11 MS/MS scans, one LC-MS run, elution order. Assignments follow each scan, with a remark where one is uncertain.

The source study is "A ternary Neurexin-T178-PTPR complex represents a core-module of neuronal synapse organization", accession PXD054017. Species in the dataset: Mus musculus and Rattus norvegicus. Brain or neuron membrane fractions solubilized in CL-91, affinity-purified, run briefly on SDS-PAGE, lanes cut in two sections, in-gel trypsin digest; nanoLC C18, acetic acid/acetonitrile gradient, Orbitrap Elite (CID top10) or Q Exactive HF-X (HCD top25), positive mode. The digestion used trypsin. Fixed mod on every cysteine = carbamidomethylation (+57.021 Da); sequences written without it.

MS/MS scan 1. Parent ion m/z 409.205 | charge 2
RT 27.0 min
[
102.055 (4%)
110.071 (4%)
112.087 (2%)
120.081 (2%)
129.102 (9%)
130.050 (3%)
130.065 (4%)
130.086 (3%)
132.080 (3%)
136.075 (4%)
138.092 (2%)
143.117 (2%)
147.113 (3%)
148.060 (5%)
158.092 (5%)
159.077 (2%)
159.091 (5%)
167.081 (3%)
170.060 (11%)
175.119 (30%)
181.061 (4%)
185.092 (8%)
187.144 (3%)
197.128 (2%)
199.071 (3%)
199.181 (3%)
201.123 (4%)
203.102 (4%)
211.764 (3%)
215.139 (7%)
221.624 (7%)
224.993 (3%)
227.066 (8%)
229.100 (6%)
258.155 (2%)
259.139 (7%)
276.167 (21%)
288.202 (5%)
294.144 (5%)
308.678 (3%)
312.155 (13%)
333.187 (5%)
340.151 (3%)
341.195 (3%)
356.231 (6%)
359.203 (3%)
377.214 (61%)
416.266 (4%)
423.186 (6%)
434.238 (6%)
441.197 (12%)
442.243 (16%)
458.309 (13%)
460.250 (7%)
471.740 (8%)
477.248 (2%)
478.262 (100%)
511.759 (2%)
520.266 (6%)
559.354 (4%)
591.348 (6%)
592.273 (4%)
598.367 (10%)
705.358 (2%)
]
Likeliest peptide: ED(-h2o)ITTTR
Confidence: more likely than not
Other possibilities: E(-h2o)DITTTR (less likely)
These differ only in where the modification sits.
Measured neutral mass: 816.395 Da
Marked peaks for the first candidate:
[
102.055 (4%) a1
110.071 (4%) unassigned
112.087 (2%) immonium R-NH3
120.081 (2%) unassigned
129.102 (9%) unassigned
130.050 (3%) unassigned
130.065 (4%) unassigned
130.086 (3%) unassigned
132.080 (3%) unassigned
136.075 (4%) unassigned
138.092 (2%) unassigned
143.117 (2%) unassigned
147.113 (3%) unassigned
148.060 (5%) unassigned
158.092 (5%) y1-NH3
159.077 (2%) unassigned
159.091 (5%) unassigned
167.081 (3%) unassigned
170.060 (11%) unassigned
175.119 (30%) y1
181.061 (4%) unassigned
185.092 (8%) internal TT-H2O
187.144 (3%) internal IT-CO
197.128 (2%) internal IT-H2O
199.071 (3%) a2
199.181 (3%) unassigned
201.123 (4%) unassigned
203.102 (4%) internal TT
211.764 (3%) unassigned
215.139 (7%) internal IT
221.624 (7%) unassigned
224.993 (3%) unassigned
227.066 (8%) b2
229.100 (6%) unassigned
258.155 (2%) y2-H2O
259.139 (7%) y2-NH3
276.167 (21%) y2
288.202 (5%) unassigned
294.144 (5%) unassigned
308.678 (3%) unassigned
312.155 (13%) a3
333.187 (5%) unassigned
340.151 (3%) b3
341.195 (3%) unassigned
356.231 (6%) unassigned
359.203 (3%) y3-H2O
377.214 (61%) y3
416.266 (4%) unassigned
423.186 (6%) b4-H2O
434.238 (6%) unassigned
441.197 (12%) b4
442.243 (16%) unassigned
458.309 (13%) unassigned
460.250 (7%) y4-H2O
471.740 (8%) unassigned
477.248 (2%) unassigned
478.262 (100%) y4
511.759 (2%) unassigned
520.266 (6%) unassigned
559.354 (4%) unassigned
591.348 (6%) y5
592.273 (4%) unassigned
598.367 (10%) unassigned
705.358 (2%) unassigned
]

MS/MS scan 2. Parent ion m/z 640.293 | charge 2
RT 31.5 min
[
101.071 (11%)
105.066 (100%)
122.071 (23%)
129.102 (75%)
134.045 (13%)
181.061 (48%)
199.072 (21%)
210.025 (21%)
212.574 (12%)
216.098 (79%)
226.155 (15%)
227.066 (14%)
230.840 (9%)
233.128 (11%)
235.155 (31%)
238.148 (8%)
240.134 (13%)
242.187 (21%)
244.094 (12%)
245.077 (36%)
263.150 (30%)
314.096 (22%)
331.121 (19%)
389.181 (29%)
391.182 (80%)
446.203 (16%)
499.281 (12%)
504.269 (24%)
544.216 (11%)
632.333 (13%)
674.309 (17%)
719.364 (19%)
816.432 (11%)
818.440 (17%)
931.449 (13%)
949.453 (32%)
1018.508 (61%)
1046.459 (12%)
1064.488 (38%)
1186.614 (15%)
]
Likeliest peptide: SQDGPYQIKED
Confidence: almost certain
Molecular formula: C54H82N14O22
Measured neutral mass: 1278.571 Da
Marked peaks:
[
101.071 (11%) immonium Q
105.066 (100%) unassigned
122.071 (23%) unassigned
129.102 (75%) unassigned
134.045 (13%) y1
181.061 (48%) unassigned
199.072 (21%) b2-NH3
210.025 (21%) unassigned
212.574 (12%) unassigned
216.098 (79%) b2
226.155 (15%) unassigned
227.066 (14%) unassigned
230.840 (9%) unassigned
233.128 (11%) unassigned
235.155 (31%) unassigned
238.148 (8%) unassigned
240.134 (13%) unassigned
242.187 (21%) unassigned
244.094 (12%) unassigned
245.077 (36%) y2-H2O
263.150 (30%) unassigned
314.096 (22%) b3-NH3
331.121 (19%) b3
389.181 (29%) internal PYQ
391.182 (80%) y3
446.203 (16%) internal GPYQ
499.281 (12%) unassigned
504.269 (24%) y4
544.216 (11%) unassigned
632.333 (13%) y5
674.309 (17%) unassigned
719.364 (19%) unassigned
816.432 (11%) unassigned
818.440 (17%) unassigned
931.449 (13%) y8-H2O
949.453 (32%) y8
1018.508 (61%) unassigned
1046.459 (12%) y9-H2O
1064.488 (38%) y9
1186.614 (15%) unassigned
]

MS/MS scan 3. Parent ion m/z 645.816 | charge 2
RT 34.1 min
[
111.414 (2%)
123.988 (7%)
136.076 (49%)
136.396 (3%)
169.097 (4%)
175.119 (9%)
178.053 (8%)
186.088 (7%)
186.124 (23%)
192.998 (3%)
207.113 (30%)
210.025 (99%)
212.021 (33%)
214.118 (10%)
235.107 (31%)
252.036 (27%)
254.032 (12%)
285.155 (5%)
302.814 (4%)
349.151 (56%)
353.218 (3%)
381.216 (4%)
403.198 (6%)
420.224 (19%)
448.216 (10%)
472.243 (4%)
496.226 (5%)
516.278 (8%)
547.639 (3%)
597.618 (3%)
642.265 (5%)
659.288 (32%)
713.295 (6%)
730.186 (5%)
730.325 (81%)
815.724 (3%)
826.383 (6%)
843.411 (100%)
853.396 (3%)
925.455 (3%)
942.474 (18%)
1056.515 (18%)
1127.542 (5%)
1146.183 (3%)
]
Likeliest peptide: YANVIAYD(-h2o)HSR
Confidence: about even
Other possibilities: YANVIAYDHS(-h2o)R (less likely)
These differ only in where the modification sits.
Measured neutral mass: 1289.617 Da
Marked peaks for the first candidate:
[
111.414 (2%) unassigned
123.988 (7%) unassigned
136.076 (49%) immonium Y
136.396 (3%) unassigned
169.097 (4%) unassigned
175.119 (9%) y1
178.053 (8%) unassigned
186.088 (7%) internal AN
186.124 (23%) internal NV-CO
192.998 (3%) unassigned
207.113 (30%) a2
210.025 (99%) unassigned
212.021 (33%) unassigned
214.118 (10%) internal NV
235.107 (31%) b2
252.036 (27%) unassigned
254.032 (12%) unassigned
285.155 (5%) internal ANV
302.814 (4%) unassigned
349.151 (56%) b3
353.218 (3%) unassigned
381.216 (4%) unassigned
403.198 (6%) unassigned
420.224 (19%) a4
448.216 (10%) b4
472.243 (4%) unassigned
496.226 (5%) y4
516.278 (8%) unassigned
547.639 (3%) unassigned
597.618 (3%) unassigned
642.265 (5%) y5-NH3
659.288 (32%) y5
713.295 (6%) y6-NH3
730.186 (5%) unassigned
730.325 (81%) y6
815.724 (3%) unassigned
826.383 (6%) y7-NH3
843.411 (100%) y7
853.396 (3%) unassigned
925.455 (3%) y8-NH3
942.474 (18%) y8
1056.515 (18%) y9
1127.542 (5%) unassigned
1146.183 (3%) unassigned
]

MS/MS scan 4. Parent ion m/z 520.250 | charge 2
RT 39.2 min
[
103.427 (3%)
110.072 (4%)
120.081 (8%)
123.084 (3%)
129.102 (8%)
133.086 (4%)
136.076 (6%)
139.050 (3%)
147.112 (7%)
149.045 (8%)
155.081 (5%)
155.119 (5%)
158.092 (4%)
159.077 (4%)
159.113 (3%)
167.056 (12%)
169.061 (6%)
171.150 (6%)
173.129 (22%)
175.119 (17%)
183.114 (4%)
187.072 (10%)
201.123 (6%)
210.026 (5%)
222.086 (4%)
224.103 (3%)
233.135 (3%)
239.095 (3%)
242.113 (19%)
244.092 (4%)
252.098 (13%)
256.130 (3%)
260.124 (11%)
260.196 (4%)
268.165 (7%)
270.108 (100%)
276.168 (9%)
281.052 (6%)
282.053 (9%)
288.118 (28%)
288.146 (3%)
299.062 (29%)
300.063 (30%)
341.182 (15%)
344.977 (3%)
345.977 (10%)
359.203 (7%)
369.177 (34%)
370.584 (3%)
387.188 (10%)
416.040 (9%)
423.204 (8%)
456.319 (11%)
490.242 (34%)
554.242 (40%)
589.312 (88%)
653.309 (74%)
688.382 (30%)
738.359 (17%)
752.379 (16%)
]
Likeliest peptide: (fo)-SATVVMM(ox)TR
Confidence: highly likely
Molecular formula: C41H74N12O15S2
Measured neutral mass: 1038.485 Da
Marked peaks:
[
103.427 (3%) unassigned
110.072 (4%) unassigned
120.081 (8%) unassigned
123.084 (3%) unassigned
129.102 (8%) unassigned
133.086 (4%) unassigned
136.076 (6%) unassigned
139.050 (3%) unassigned
147.112 (7%) unassigned
149.045 (8%) unassigned
155.081 (5%) unassigned
155.119 (5%) unassigned
158.092 (4%) y1-NH3
159.077 (4%) a2
159.113 (3%) unassigned
167.056 (12%) unassigned
169.061 (6%) b2-H2O
171.150 (6%) unassigned
173.129 (22%) internal TV-CO
175.119 (17%) y1
183.114 (4%) internal TV-H2O
187.072 (10%) b2
201.123 (6%) internal TV
210.026 (5%) unassigned
222.086 (4%) unassigned
224.103 (3%) unassigned
233.135 (3%) unassigned
239.095 (3%) unassigned
242.113 (19%) unassigned
244.092 (4%) unassigned
252.098 (13%) unassigned
256.130 (3%) unassigned
260.124 (11%) a3
260.196 (4%) unassigned
268.165 (7%) unassigned
270.108 (100%) b3-H2O
276.168 (9%) y2
281.052 (6%) unassigned
282.053 (9%) unassigned
288.118 (28%) b3
288.146 (3%) unassigned
299.062 (29%) unassigned
300.063 (30%) unassigned
341.182 (15%) unassigned
344.977 (3%) unassigned
345.977 (10%) unassigned
359.203 (7%) y3-CH4SO
369.177 (34%) b4-H2O
370.584 (3%) unassigned
387.188 (10%) b4
416.040 (9%) unassigned
423.204 (8%) y3
456.319 (11%) unassigned
490.242 (34%) y4-CH4SO
554.242 (40%) y4
589.312 (88%) y5-CH4SO
653.309 (74%) y5
688.382 (30%) y6-CH4SO
738.359 (17%) unassigned
752.379 (16%) y6
]

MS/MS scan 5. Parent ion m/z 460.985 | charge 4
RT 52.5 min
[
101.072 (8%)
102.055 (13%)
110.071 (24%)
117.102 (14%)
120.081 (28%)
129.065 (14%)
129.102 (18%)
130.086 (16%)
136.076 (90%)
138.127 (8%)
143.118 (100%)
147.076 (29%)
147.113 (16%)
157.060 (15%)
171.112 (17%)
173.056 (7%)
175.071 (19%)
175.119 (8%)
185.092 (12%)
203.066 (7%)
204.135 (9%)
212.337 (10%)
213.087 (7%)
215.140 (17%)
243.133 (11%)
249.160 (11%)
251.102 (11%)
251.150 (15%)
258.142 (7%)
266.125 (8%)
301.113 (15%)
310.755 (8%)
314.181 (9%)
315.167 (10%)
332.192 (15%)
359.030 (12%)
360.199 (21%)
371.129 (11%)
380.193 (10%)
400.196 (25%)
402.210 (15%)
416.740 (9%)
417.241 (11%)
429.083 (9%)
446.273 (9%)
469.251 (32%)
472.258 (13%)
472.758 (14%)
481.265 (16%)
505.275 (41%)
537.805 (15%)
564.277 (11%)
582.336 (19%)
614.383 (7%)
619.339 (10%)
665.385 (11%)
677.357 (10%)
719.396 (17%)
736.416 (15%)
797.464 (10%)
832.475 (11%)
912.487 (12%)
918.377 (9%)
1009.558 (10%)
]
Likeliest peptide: SSSGLGDYLELHIHQGK
Confidence: almost certain
Molecular formula: C80H125N23O27
Measured neutral mass: 1839.911 Da
Marked peaks:
[
101.072 (8%) immonium Q
102.055 (13%) immonium E
110.071 (24%) immonium H
117.102 (14%) unassigned
120.081 (28%) unassigned
129.065 (14%) unassigned
129.102 (18%) y1-H2O
130.086 (16%) y1-NH3
136.076 (90%) immonium Y
138.127 (8%) unassigned
143.118 (100%) internal GL-CO
147.076 (29%) a2
147.113 (16%) y1
157.060 (15%) b2-H2O
171.112 (17%) internal GL
173.056 (7%) internal GD
175.071 (19%) b2
175.119 (8%) unassigned
185.092 (12%) unassigned
203.066 (7%) unassigned
204.135 (9%) y2
212.337 (10%) unassigned
213.087 (7%) unassigned
215.140 (17%) internal LE-CO
243.133 (11%) internal LE
249.160 (11%) unassigned
251.102 (11%) unassigned
251.150 (15%) internal LH
258.142 (7%) internal SGL
266.125 (8%) internal HQ
301.113 (15%) b4-H2O
310.755 (8%) unassigned
314.181 (9%) y3-H2O
315.167 (10%) y3-NH3
332.192 (15%) y3
359.030 (12%) unassigned
360.199 (21%) y6++
371.129 (11%) unassigned
380.193 (10%) internal ELH
400.196 (25%) unassigned
402.210 (15%) unassigned
416.740 (9%) y7++
417.241 (11%) unassigned
429.083 (9%) unassigned
446.273 (9%) unassigned
469.251 (32%) y4
472.258 (13%) y8-H2O++
472.758 (14%) y8-NH3++
481.265 (16%) y8++
505.275 (41%) unassigned
537.805 (15%) y9++
564.277 (11%) unassigned
582.336 (19%) y5
614.383 (7%) unassigned
619.339 (10%) y10++
665.385 (11%) unassigned
677.357 (10%) unassigned
719.396 (17%) y6
736.416 (15%) unassigned
797.464 (10%) unassigned
832.475 (11%) y7
912.487 (12%) unassigned
918.377 (9%) unassigned
1009.558 (10%) unassigned
]

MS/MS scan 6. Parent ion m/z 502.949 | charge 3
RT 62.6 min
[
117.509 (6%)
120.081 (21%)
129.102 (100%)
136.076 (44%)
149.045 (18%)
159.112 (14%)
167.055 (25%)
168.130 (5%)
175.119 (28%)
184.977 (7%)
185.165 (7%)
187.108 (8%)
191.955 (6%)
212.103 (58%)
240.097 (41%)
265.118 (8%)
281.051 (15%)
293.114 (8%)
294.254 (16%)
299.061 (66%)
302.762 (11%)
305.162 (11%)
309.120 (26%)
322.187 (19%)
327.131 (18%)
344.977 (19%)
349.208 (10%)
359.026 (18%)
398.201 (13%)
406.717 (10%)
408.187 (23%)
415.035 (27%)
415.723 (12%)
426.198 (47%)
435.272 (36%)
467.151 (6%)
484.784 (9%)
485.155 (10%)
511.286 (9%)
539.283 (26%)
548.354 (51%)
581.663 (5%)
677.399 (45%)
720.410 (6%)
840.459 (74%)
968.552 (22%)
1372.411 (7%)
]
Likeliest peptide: QE(-h2o)SVIKYELLFR
Confidence: about even
Other possibilities: QES(-h2o)VIKYELLFR (less likely)
These differ only in where the modification sits.
Measured neutral mass: 1505.825 Da
Marked peaks for the first candidate:
[
117.509 (6%) unassigned
120.081 (21%) immonium F
129.102 (100%) unassigned
136.076 (44%) immonium Y
149.045 (18%) unassigned
159.112 (14%) internal SV-CO
167.055 (25%) unassigned
168.130 (5%) unassigned
175.119 (28%) y1
184.977 (7%) unassigned
185.165 (7%) unassigned
187.108 (8%) internal SV
191.955 (6%) unassigned
212.103 (58%) a2
240.097 (41%) b2
265.118 (8%) internal YE-CO
281.051 (15%) unassigned
293.114 (8%) internal YE
294.254 (16%) unassigned
299.061 (66%) unassigned
302.762 (11%) unassigned
305.162 (11%) y2-NH3
309.120 (26%) b3-H2O
322.187 (19%) y2
327.131 (18%) b3
344.977 (19%) unassigned
349.208 (10%) unassigned
359.026 (18%) unassigned
398.201 (13%) a4
406.717 (10%) b7-H2O++
408.187 (23%) b4-H2O
415.035 (27%) unassigned
415.723 (12%) b7++
426.198 (47%) b4
435.272 (36%) y3
467.151 (6%) unassigned
484.784 (9%) y7++
485.155 (10%) unassigned
511.286 (9%) a5
539.283 (26%) b5
548.354 (51%) y4
581.663 (5%) unassigned
677.399 (45%) y5
720.410 (6%) unassigned
840.459 (74%) y6
968.552 (22%) y7
1372.411 (7%) unassigned
]

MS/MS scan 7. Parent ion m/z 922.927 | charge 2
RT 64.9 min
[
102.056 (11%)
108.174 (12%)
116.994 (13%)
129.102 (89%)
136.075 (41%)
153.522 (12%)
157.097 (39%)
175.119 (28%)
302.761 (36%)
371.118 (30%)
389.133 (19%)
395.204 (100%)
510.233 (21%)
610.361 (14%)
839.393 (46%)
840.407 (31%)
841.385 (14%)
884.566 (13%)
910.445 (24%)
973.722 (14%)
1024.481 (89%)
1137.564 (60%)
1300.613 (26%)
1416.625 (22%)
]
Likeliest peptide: GVEGSDYINAS(-h2o)FIDGYR
Confidence: about even
Other possibilities: GVEGSDYINAS(-h2o)FLDGYR (about even)
Leucine and isoleucine cannot be told apart here.
Measured neutral mass: 1843.839 Da
Marked peaks for the first candidate:
[
102.056 (11%) immonium E
108.174 (12%) unassigned
116.994 (13%) unassigned
129.102 (89%) a2
136.075 (41%) immonium Y
153.522 (12%) unassigned
157.097 (39%) b2
175.119 (28%) y1
302.761 (36%) unassigned
371.118 (30%) unassigned
389.133 (19%) internal EGSD
395.204 (100%) y3
510.233 (21%) y4
610.361 (14%) unassigned
839.393 (46%) y7
840.407 (31%) unassigned
841.385 (14%) unassigned
884.566 (13%) unassigned
910.445 (24%) y8
973.722 (14%) unassigned
1024.481 (89%) y9
1137.564 (60%) y10
1300.613 (26%) y11
1416.625 (22%) unassigned
]

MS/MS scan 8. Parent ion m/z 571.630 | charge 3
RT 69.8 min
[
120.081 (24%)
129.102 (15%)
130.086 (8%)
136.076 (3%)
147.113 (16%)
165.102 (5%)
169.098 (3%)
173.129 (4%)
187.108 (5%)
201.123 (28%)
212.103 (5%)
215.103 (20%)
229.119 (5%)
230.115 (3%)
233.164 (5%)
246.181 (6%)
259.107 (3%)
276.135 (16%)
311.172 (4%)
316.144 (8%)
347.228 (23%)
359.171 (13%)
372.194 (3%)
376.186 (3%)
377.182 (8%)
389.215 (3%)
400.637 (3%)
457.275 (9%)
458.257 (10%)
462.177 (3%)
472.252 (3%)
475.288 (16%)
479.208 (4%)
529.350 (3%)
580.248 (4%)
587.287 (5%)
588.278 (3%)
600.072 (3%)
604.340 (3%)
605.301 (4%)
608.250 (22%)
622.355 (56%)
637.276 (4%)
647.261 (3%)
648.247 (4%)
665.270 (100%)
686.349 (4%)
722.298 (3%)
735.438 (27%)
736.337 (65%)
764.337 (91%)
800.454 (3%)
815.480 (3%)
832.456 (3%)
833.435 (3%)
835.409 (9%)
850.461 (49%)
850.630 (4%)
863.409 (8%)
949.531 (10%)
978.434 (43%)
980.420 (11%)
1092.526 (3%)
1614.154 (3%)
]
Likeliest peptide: (fo)-MRYEGVVDIFQTVK
Confidence: highly likely
Molecular formula: C77H121N19O23S
Measured neutral mass: 1711.868 Da
Marked peaks:
[
120.081 (24%) immonium F
129.102 (15%) y1-H2O
130.086 (8%) y1-NH3
136.076 (3%) immonium Y
147.113 (16%) y1
165.102 (5%) unassigned
169.098 (3%) unassigned
173.129 (4%) internal TV-CO
187.108 (5%) internal VD-CO
201.123 (28%) internal TV
212.103 (5%) internal QT-H2O
215.103 (20%) internal VD
229.119 (5%) internal DI
230.115 (3%) internal QT
233.164 (5%) unassigned
246.181 (6%) y2
259.107 (3%) unassigned
276.135 (16%) internal FQ
311.172 (4%) unassigned
316.144 (8%) b2
347.228 (23%) y3
359.171 (13%) internal FQT-H2O
372.194 (3%) unassigned
376.186 (3%) internal DIF
377.182 (8%) internal FQT
389.215 (3%) internal IFQ
400.637 (3%) unassigned
457.275 (9%) y4-H2O
458.257 (10%) y4-NH3
462.177 (3%) b3-NH3
472.252 (3%) unassigned
475.288 (16%) y4
479.208 (4%) b3
529.350 (3%) unassigned
580.248 (4%) unassigned
587.287 (5%) unassigned
588.278 (3%) unassigned
600.072 (3%) unassigned
604.340 (3%) y5-H2O
605.301 (4%) unassigned
608.250 (22%) b4
622.355 (56%) y5
637.276 (4%) a5
647.261 (3%) b5-H2O
648.247 (4%) b5-NH3
665.270 (100%) b5
686.349 (4%) unassigned
722.298 (3%) unassigned
735.438 (27%) y6
736.337 (65%) unassigned
764.337 (91%) b6
800.454 (3%) unassigned
815.480 (3%) unassigned
832.456 (3%) y7-H2O
833.435 (3%) y7-NH3
835.409 (9%) a7
850.461 (49%) y7
850.630 (4%) unassigned
863.409 (8%) b7
949.531 (10%) y8
978.434 (43%) b8
980.420 (11%) unassigned
1092.526 (3%) unassigned
1614.154 (3%) unassigned
]

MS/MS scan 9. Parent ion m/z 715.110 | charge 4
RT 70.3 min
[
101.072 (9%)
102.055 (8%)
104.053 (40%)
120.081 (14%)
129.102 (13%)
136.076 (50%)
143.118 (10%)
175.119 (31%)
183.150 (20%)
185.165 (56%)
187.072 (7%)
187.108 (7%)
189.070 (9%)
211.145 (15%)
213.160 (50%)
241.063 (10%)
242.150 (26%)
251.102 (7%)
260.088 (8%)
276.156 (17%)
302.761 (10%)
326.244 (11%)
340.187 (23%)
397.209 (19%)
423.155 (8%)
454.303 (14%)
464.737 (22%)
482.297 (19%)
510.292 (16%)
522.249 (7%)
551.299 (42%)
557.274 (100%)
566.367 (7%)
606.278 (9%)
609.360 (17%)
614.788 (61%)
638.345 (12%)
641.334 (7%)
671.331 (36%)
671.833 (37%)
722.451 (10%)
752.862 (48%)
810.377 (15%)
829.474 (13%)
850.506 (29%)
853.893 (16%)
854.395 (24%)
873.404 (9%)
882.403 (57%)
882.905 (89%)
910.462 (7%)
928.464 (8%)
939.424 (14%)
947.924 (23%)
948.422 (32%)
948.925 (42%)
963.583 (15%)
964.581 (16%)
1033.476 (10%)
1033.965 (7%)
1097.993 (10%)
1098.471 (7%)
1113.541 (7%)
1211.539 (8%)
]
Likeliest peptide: VILQPLEGIMGSDYIN(deam)ANYVDGYRR
Confidence: more likely than not
Other possibilities: VILQPLEGIMGSDYINAN(deam)YVDGYRR (less likely)
These differ only in where the modification sits.
Measured neutral mass: 2856.411 Da
Marked peaks for the first candidate:
[
101.072 (9%) immonium Q
102.055 (8%) immonium E
104.053 (40%) immonium M
120.081 (14%) unassigned
129.102 (13%) unassigned
136.076 (50%) immonium Y
143.118 (10%) unassigned
175.119 (31%) y1
183.150 (20%) internal PL-CO
185.165 (56%) a2
187.072 (7%) internal EG
187.108 (7%) unassigned
189.070 (9%) internal MG
211.145 (15%) internal PL
213.160 (50%) b2
241.063 (10%) unassigned
242.150 (26%) internal LQ
251.102 (7%) unassigned
260.088 (8%) internal GSD
276.156 (17%) y4++
302.761 (10%) unassigned
326.244 (11%) b3
340.187 (23%) internal PLE
397.209 (19%) internal PLEG
423.155 (8%) internal GSDY
454.303 (14%) b4
464.737 (22%) y7++
482.297 (19%) unassigned
510.292 (16%) internal PLEGI
522.249 (7%) unassigned
551.299 (42%) y4
557.274 (100%) y9++
566.367 (7%) unassigned
606.278 (9%) y10-NH3++
609.360 (17%) unassigned
614.788 (61%) y10++
638.345 (12%) unassigned
641.334 (7%) internal PLEGIM
671.331 (36%) y11++
671.833 (37%) y11++ 13C
722.451 (10%) unassigned
752.862 (48%) y12++
810.377 (15%) y13++
829.474 (13%) unassigned
850.506 (29%) b8
853.893 (16%) y14++
854.395 (24%) y14++ 13C
873.404 (9%) y15-H2O++
882.403 (57%) y15++
882.905 (89%) y15++ 13C
910.462 (7%) unassigned
928.464 (8%) y7
939.424 (14%) unassigned
947.924 (23%) y16++
948.422 (32%) y16++ 13C
948.925 (42%) y16++ 13C2
963.583 (15%) b9
964.581 (16%) b9 13C
1033.476 (10%) unassigned
1033.965 (7%) unassigned
1097.993 (10%) unassigned
1098.471 (7%) unassigned
1113.541 (7%) y9
1211.539 (8%) y10-NH3
]

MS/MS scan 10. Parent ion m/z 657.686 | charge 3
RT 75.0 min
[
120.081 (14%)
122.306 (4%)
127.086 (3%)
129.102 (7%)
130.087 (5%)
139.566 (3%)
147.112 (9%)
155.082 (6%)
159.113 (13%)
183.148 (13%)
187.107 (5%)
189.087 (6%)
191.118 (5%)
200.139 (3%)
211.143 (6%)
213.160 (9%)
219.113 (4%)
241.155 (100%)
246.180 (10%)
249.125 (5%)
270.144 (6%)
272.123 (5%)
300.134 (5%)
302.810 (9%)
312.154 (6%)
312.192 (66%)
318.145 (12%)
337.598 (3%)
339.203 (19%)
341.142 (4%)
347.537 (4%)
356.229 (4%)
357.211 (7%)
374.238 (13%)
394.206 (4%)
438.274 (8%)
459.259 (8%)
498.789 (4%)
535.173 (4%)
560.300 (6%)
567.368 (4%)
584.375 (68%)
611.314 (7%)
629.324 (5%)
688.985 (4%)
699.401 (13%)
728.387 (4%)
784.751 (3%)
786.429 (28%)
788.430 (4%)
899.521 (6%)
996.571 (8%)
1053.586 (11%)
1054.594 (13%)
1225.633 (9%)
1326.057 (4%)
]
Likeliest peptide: (fo)-VLAFTSVGDGPLSDPIQVK
Confidence: highly likely
Molecular formula: C89H143N21O29
Measured neutral mass: 1970.036 Da
Marked peaks:
[
120.081 (14%) immonium F
122.306 (4%) unassigned
127.086 (3%) internal GP-CO
129.102 (7%) y1-H2O
130.087 (5%) y1-NH3
139.566 (3%) unassigned
147.112 (9%) y1
155.082 (6%) internal GP
159.113 (13%) internal SV-CO
183.148 (13%) internal PL-CO
187.107 (5%) internal SV
189.087 (6%) internal TS
191.118 (5%) internal AF-CO
200.139 (3%) unassigned
211.143 (6%) internal PL
213.160 (9%) a2
219.113 (4%) internal AF
241.155 (100%) b2
246.180 (10%) y2
249.125 (5%) internal FT
270.144 (6%) unassigned
272.123 (5%) internal VGD
300.134 (5%) unassigned
302.810 (9%) unassigned
312.154 (6%) unassigned
312.192 (66%) b3
318.145 (12%) unassigned
337.598 (3%) unassigned
339.203 (19%) internal PIQ
341.142 (4%) unassigned
347.537 (4%) unassigned
356.229 (4%) y3-H2O
357.211 (7%) y3-NH3
374.238 (13%) y3
394.206 (4%) unassigned
438.274 (8%) unassigned
459.259 (8%) b4
498.789 (4%) y9++
535.173 (4%) unassigned
560.300 (6%) b5
567.368 (4%) unassigned
584.375 (68%) y5
611.314 (7%) unassigned
629.324 (5%) b6-H2O
688.985 (4%) unassigned
699.401 (13%) y6
728.387 (4%) b7-H2O
784.751 (3%) unassigned
786.429 (28%) y7
788.430 (4%) unassigned
899.521 (6%) y8
996.571 (8%) y9
1053.586 (11%) y10
1054.594 (13%) y10 13C
1225.633 (9%) y12
1326.057 (4%) unassigned
]

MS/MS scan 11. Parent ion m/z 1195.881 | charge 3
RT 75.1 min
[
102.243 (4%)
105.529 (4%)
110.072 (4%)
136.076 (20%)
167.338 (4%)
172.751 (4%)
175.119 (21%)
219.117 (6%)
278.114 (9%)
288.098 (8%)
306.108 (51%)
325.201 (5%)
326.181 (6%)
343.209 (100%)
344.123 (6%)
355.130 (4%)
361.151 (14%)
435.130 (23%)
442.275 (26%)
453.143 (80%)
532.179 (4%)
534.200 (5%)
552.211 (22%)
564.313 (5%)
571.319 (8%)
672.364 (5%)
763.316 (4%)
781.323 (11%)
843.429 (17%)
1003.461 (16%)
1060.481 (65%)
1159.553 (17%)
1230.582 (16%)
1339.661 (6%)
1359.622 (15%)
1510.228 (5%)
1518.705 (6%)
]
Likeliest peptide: (fo)-NYM(ox)VQTEDQYSFIHEALLEAVGCGNTEVPAR
Confidence: highly likely
Molecular formula: C154H233N41O54S2
Measured neutral mass: 3584.621 Da
Marked peaks:
[
102.243 (4%) unassigned
105.529 (4%) unassigned
110.072 (4%) immonium H
136.076 (20%) immonium Y
167.338 (4%) unassigned
172.751 (4%) unassigned
175.119 (21%) y1
219.117 (6%) unassigned
278.114 (9%) a2
288.098 (8%) b2-H2O
306.108 (51%) b2
325.201 (5%) unassigned
326.181 (6%) y3-NH3
343.209 (100%) y3
344.123 (6%) unassigned
355.130 (4%) unassigned
361.151 (14%) unassigned
435.130 (23%) b3-H2O
442.275 (26%) y4
453.143 (80%) b3
532.179 (4%) unassigned
534.200 (5%) b4-H2O
552.211 (22%) b4
564.313 (5%) unassigned
571.319 (8%) y5
672.364 (5%) y6
763.316 (4%) b6-H2O
781.323 (11%) b6
843.429 (17%) y8
1003.461 (16%) y9
1060.481 (65%) y10
1159.553 (17%) y11
1230.582 (16%) y12
1339.661 (6%) unassigned
1359.622 (15%) y13
1510.228 (5%) unassigned
1518.705 (6%) unassigned
]